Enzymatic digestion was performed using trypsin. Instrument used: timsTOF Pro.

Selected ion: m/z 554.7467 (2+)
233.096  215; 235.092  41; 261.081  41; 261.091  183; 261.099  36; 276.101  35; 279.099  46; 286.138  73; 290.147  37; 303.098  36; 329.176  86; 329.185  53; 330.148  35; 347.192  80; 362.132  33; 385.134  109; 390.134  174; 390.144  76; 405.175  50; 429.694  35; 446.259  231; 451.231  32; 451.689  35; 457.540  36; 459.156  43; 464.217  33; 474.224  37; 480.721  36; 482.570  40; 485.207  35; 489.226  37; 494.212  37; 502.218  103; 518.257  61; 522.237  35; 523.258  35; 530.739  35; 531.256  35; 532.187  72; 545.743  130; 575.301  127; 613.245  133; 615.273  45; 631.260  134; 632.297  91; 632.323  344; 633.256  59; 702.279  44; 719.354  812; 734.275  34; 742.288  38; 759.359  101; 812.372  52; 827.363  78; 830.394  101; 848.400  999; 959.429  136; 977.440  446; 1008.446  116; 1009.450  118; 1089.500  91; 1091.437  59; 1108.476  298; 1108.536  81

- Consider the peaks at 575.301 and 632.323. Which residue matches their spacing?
  The gap comes to 57.022. The residue that fits is glycine (G), residue mass 57.021.

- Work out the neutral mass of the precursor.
  (m/z − 1.00728) × 2 = 1107.479 Da.

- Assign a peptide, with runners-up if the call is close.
  MEESGEVEAK [confident]

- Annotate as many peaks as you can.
  848.400 [y8]; 719.354 [y7]; 977.440 [y9]; 632.323 [y6]; 1108.476 [precursor]; 446.259 [y4]; 233.096 [a2]; 261.091 [b2]; 390.134 [b3]; 959.429 [y9-H2O]; 545.743 [precursor-H2O++]; 575.301 [y5]; 830.394 [y8-H2O]; 347.192 [y3]; 286.138 [GEV internal]; 329.185 [y3-H2O]; 459.156 [b4-H2O]; 489.226 [y9++]